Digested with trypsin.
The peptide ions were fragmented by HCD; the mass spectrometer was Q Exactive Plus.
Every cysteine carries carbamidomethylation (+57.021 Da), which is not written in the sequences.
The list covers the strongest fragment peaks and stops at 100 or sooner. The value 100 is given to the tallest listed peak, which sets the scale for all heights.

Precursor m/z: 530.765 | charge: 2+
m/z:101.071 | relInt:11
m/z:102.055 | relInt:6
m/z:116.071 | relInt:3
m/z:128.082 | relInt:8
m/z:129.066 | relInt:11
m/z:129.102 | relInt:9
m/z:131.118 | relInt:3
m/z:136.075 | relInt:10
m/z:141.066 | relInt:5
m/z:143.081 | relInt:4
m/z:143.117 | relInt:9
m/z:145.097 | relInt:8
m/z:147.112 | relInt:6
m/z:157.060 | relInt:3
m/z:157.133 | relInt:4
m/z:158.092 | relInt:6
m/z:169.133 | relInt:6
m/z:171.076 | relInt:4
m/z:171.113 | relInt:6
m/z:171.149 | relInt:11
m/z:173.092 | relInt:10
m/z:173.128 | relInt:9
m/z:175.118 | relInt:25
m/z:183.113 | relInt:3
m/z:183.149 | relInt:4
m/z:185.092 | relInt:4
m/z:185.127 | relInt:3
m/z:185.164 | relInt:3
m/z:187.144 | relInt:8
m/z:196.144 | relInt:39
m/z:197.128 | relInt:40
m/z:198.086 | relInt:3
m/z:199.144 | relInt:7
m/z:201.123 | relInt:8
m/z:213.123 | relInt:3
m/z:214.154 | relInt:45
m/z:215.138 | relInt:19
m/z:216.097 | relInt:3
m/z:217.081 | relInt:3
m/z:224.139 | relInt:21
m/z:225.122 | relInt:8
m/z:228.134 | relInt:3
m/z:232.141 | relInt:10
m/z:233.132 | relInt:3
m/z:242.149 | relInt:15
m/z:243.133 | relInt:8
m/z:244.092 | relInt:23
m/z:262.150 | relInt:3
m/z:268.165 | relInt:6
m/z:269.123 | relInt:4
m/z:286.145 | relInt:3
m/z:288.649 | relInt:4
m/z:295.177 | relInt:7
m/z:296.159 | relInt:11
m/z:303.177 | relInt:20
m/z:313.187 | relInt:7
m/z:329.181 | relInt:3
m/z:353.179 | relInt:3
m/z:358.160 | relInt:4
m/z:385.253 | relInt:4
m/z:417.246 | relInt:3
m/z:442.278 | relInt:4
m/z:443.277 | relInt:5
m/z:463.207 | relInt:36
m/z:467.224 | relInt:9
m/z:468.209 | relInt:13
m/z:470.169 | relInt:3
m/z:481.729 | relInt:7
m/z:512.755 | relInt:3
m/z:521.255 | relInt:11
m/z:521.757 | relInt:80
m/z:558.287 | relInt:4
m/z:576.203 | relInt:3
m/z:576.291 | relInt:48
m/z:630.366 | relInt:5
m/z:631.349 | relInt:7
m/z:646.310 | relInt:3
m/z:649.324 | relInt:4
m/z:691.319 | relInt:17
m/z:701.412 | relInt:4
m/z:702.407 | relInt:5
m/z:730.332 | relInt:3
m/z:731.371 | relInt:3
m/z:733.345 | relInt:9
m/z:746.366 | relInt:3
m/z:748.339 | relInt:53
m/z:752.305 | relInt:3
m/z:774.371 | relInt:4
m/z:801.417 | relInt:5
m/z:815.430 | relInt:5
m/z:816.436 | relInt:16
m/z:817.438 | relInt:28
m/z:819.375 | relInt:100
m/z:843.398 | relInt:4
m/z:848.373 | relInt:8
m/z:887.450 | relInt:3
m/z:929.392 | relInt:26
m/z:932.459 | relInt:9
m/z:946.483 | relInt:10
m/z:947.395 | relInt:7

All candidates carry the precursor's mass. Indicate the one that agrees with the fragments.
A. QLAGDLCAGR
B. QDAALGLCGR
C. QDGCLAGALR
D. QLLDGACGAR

(A)

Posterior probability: 0.99
Ion assignments: 175.118 y1, 232.141 y2, 303.177 y3, 463.207 y4, 576.291 y5, 288.649 y5++, 691.319 y6, 748.339 y7, 819.375 y8, 932.459 y9, 242.149 b2, 313.187 b3, 158.092 y1-NH3, 730.332 y7-H2O, 224.139 b2-H2O, 225.122 b2-NH3, 295.177 b3-H2O, 296.159 b3-NH3, 353.179 b4-NH3, 467.224 b5-H2O, 468.209 b5-NH3, 101.071 a1, 214.154 a2, 521.757 precursor-H2O++, 129.066 internal AG, 157.133 internal LA-CO, 185.127 internal LA, 244.092 internal AGD